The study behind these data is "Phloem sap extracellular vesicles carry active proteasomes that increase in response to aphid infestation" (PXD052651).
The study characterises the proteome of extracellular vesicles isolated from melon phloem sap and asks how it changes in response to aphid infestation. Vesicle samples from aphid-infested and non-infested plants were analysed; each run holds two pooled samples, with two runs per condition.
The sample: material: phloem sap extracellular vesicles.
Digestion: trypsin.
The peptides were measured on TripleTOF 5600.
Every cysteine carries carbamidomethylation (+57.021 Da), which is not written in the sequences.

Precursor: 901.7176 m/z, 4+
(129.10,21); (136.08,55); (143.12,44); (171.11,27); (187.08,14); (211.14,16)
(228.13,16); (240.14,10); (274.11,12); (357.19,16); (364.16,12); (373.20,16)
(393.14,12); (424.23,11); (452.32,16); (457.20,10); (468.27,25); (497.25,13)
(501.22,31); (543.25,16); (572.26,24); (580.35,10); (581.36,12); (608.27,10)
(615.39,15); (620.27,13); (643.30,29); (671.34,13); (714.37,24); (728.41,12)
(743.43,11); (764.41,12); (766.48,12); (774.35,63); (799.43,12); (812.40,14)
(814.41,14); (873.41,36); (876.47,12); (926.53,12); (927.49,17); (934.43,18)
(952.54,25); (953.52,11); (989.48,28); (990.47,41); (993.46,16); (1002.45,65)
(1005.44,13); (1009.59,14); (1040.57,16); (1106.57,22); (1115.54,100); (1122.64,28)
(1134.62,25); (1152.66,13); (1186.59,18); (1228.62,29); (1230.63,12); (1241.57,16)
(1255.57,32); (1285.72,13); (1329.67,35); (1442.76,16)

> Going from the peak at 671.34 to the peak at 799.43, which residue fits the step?
Between the peaks lies a gap of 128.09, matching lysine (K), for which the residue mass is 128.09.

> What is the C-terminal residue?
Lysine (K)

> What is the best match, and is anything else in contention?
AVGESVQKPLLYYDNNLVGTITLLEVMAAHGCK, very high, 99%

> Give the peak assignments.
1115.54 y(10)
1002.45 y(9)
774.35 y(7)
136.08 imm. Y
143.12 a(2)
873.41 y(8)
1329.67 y(12)
501.22 y(4)
643.30 y(6)
1228.62 y(11)
1122.64 b(11)
171.11 b(2)
572.26 y(5)
452.32 int(KPLL)
1442.76 y(13)
211.14 int(PL)
1009.59 b(10)
671.34 b(7)
1285.72 b(12)
799.43 b(8)
364.16 y(3)
393.14 int(YDN)
457.20 int(DNNL)

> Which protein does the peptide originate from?
UDP-glucose 4-epimerase (E5676_scaffold21G003950, A0A5A7TSN5), residues 73 to 105.